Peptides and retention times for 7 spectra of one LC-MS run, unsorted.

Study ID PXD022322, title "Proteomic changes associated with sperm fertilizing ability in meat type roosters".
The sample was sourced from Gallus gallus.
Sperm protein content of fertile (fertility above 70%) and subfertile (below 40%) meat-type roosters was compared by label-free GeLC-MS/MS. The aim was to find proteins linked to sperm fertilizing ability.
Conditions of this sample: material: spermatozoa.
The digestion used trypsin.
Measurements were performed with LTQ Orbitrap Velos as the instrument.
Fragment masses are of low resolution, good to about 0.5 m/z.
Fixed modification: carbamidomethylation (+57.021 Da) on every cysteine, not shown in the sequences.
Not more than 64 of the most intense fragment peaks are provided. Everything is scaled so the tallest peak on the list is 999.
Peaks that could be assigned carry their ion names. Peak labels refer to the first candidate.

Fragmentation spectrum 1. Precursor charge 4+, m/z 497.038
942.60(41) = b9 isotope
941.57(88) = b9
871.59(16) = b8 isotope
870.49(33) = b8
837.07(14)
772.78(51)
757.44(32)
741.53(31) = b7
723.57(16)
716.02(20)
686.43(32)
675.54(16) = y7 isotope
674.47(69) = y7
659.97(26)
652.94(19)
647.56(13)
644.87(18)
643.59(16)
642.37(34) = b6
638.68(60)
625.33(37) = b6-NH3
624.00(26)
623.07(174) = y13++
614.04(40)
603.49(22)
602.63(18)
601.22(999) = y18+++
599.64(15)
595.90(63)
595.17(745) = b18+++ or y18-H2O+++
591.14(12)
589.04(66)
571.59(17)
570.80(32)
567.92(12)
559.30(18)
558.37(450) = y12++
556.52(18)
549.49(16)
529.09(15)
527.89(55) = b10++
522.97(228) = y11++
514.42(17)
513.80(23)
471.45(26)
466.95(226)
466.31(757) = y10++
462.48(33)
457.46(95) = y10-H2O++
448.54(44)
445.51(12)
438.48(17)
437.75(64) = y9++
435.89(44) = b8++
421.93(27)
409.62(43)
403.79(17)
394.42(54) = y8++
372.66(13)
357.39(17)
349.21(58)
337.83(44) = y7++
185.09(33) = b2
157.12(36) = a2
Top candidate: AIEKLSVEALGSLGGDLKGK
Posterior probability: 99%
Elution time: 60.0 minutes

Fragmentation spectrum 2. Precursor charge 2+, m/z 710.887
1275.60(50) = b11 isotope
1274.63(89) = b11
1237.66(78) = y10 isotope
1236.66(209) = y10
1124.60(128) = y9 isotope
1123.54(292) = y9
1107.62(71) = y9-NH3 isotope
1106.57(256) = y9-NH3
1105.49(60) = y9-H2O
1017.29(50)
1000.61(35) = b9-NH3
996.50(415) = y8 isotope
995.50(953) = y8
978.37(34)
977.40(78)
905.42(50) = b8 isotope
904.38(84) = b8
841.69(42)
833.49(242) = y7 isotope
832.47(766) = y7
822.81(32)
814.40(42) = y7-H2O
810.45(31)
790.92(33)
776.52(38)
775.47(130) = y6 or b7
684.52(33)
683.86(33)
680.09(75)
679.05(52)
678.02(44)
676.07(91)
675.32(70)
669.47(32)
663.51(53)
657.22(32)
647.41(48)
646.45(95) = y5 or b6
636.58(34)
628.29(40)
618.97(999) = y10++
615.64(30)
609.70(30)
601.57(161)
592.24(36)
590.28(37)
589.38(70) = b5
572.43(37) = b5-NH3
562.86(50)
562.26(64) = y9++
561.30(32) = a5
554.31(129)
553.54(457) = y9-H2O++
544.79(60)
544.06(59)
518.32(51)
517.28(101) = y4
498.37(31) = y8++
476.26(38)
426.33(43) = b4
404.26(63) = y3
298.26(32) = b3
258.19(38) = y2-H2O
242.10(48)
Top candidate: AIIQYGEELKEK
Posterior probability: 99%
Elution time: 39.0 minutes

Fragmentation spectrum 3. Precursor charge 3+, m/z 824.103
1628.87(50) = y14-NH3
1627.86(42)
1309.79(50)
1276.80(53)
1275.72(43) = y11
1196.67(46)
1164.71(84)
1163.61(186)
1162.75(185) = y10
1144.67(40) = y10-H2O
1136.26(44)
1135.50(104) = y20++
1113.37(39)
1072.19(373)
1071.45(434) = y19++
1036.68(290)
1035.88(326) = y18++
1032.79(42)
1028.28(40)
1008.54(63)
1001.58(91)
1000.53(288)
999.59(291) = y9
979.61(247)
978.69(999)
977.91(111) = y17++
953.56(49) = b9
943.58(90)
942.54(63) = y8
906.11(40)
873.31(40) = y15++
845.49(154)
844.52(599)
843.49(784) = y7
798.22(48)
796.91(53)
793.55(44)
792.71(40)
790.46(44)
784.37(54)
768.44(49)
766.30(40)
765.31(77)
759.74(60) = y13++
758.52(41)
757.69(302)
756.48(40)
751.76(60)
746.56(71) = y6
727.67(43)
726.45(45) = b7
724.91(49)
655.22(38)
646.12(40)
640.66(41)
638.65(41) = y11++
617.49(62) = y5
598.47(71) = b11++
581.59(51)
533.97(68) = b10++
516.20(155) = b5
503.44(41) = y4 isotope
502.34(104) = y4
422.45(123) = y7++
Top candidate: SNKADPLVQLEIYGVPEDQAKR
Posterior probability: 99%
Elution time: 59.1 minutes

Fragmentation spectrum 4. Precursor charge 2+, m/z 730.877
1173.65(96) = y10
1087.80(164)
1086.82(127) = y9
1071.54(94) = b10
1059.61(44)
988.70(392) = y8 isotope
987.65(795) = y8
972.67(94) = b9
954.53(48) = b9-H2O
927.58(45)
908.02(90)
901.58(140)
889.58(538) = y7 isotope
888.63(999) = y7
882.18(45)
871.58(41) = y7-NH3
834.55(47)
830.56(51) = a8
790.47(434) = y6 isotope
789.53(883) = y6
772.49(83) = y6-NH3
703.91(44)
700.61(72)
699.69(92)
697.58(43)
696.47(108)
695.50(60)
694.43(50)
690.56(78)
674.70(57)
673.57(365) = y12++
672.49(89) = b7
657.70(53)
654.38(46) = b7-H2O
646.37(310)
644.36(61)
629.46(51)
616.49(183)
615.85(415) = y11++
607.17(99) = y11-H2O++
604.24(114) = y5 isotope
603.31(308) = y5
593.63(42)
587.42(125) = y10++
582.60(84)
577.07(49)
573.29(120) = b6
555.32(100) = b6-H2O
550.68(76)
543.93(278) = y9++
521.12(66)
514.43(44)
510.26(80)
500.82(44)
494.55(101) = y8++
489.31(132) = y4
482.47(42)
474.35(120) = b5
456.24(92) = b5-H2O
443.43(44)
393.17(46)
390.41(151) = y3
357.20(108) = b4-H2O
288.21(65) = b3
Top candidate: DDGSVVVWNVSKR
Posterior probability: 99%
Elution time: 47.8 minutes

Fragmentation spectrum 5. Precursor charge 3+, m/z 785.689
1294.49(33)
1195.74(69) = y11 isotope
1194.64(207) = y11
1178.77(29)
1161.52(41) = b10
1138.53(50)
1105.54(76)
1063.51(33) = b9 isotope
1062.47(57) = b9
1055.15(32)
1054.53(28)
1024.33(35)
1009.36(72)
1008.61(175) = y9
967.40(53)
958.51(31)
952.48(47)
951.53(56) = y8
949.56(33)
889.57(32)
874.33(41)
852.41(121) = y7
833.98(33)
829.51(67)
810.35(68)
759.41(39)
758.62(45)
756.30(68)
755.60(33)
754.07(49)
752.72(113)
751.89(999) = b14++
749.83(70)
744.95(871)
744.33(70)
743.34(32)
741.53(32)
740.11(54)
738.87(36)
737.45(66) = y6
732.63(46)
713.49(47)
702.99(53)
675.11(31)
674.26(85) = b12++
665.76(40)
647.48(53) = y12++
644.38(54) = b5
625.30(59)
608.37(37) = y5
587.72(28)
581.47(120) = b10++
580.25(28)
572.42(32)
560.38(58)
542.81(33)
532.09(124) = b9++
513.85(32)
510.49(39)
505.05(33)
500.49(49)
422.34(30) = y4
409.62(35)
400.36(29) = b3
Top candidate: KRDEDTSTEVGEGVDEWSTSK
Posterior probability: 99%
Elution time: 37.0 minutes

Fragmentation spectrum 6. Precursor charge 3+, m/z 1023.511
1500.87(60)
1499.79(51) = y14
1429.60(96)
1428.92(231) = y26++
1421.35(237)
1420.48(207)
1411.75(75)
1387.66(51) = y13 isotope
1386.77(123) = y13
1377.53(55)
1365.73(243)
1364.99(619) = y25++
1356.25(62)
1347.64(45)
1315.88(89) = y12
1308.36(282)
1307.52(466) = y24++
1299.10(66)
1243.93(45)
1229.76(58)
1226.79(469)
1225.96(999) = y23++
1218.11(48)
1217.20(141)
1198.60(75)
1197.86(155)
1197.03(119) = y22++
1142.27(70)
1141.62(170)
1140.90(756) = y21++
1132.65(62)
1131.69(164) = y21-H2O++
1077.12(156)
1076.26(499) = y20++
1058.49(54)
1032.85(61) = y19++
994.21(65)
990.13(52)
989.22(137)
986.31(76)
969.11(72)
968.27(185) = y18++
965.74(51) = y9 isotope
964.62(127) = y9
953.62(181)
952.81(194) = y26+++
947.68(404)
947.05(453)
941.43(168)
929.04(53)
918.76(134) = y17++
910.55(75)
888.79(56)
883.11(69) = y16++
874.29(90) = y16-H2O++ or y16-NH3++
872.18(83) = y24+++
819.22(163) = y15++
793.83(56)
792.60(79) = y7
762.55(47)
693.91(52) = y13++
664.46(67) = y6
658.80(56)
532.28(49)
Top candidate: LVQDYGLESEVAQHLASTYGDKAFEVAK
Posterior probability: 99%
Elution time: 76.4 minutes

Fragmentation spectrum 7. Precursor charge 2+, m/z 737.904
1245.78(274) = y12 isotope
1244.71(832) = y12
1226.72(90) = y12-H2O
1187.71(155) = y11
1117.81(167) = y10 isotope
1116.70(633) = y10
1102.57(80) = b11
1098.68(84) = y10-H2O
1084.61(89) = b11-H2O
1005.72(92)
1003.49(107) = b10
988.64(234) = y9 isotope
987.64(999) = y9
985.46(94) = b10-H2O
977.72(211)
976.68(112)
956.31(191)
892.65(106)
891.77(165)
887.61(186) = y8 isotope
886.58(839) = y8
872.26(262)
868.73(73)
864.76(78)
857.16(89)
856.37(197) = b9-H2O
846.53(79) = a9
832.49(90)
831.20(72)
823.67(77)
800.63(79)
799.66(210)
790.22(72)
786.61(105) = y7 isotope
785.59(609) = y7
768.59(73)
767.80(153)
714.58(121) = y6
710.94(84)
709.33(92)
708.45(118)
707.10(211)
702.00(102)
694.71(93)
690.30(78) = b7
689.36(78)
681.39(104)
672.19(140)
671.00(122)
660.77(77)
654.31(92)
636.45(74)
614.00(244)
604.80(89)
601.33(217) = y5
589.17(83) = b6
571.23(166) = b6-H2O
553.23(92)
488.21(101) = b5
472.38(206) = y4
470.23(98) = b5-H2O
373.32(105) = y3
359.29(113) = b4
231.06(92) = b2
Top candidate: TEGAETTALEVILK
Posterior probability: 99%
Elution time: 71.3 minutes